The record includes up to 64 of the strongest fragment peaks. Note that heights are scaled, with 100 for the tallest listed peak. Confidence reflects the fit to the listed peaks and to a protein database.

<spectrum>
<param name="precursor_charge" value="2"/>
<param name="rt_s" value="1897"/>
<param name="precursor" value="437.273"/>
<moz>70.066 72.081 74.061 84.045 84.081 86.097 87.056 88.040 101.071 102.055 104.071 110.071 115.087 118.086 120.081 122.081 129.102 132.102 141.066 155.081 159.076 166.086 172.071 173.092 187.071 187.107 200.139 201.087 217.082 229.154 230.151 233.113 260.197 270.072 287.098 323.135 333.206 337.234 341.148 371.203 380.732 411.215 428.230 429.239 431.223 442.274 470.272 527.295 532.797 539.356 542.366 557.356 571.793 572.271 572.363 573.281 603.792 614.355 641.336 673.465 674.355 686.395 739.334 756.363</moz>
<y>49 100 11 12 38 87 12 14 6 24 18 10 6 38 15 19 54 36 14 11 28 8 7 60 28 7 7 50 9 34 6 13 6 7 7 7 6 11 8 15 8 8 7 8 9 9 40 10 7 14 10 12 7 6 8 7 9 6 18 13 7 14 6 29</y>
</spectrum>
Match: AEAKITKL
Match confidence: 75%
Runners-up: something else (confidence 25%)
Peak identities: 74.061: imm T, 84.045: imm E-H2O, 84.081: imm K-NH3, 86.097: imm L/I, 102.055: imm E, 132.102: y1, 173.092: a2, 201.087: b2, 229.154: y4-NH3^2, 260.197: y2, 337.234: y6^2, 614.355: b6, 673.465: y6

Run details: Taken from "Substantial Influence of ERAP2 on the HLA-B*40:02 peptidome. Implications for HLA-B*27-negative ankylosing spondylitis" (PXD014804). The specimen is from Homo sapiens. The workflow contained no protease digestion step. The measurements used Q Exactive as the mass spectrometer and HCD for fragmentation.